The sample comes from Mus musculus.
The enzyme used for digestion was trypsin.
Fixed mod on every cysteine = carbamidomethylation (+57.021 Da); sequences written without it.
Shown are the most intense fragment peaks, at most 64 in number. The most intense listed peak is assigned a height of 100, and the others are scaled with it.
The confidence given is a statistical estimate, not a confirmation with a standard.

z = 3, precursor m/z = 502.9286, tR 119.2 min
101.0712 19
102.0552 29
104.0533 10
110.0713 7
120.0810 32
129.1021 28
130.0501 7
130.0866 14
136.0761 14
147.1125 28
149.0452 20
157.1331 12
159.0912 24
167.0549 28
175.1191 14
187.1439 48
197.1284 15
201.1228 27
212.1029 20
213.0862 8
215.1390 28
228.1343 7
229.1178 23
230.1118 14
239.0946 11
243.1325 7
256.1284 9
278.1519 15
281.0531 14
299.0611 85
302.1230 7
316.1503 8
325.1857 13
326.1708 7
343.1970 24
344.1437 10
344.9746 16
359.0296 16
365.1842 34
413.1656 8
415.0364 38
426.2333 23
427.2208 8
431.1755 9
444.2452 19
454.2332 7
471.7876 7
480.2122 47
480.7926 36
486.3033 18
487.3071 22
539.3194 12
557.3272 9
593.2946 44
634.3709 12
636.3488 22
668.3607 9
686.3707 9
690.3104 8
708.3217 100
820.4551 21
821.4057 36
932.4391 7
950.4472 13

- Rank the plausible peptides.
  TLQTLEIDLDSMK - very high, 99%

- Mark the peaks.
  imm. Q = 101.0712 | imm. E = 102.0552 | imm. M = 104.0533 | y1-H2O = 129.1021 | y1-NH3 = 130.0866 | y1 = 147.1125 | a2 = 187.1439 | b2-H2O = 197.1284 | internal ID-CO = 201.1228 | internal QT-H2O = 212.1029 | b2 = 215.1390 | internal ID = 229.1178 | internal QT = 230.1118 | internal LE = 243.1325 | y2 = 278.1519 | internal LDS = 316.1503 | b3-H2O = 325.1857 | b3-NH3 = 326.1708 | b3 = 343.1970 | internal DLD = 344.1437 | y3 = 365.1842 | b4-H2O = 426.2333 | b4-NH3 = 427.2208 | internal DLDS = 431.1755 | b4 = 444.2452 | y4 = 480.2122 | b5-H2O = 539.3194 | b5 = 557.3272 | y5 = 593.2946 | b6-H2O = 668.3607 | b6 = 686.3707 | y6-H2O = 690.3104 | y6 = 708.3217 | y7 = 821.4057 | y8-H2O = 932.4391 | y8 = 950.4472

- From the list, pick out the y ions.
  y1, y2, y3, y4, y5, y6, y7 and y8.

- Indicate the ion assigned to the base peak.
  It is y6 at m/z 708.3217: the last 6 residues (DLDSMK), charge 1+.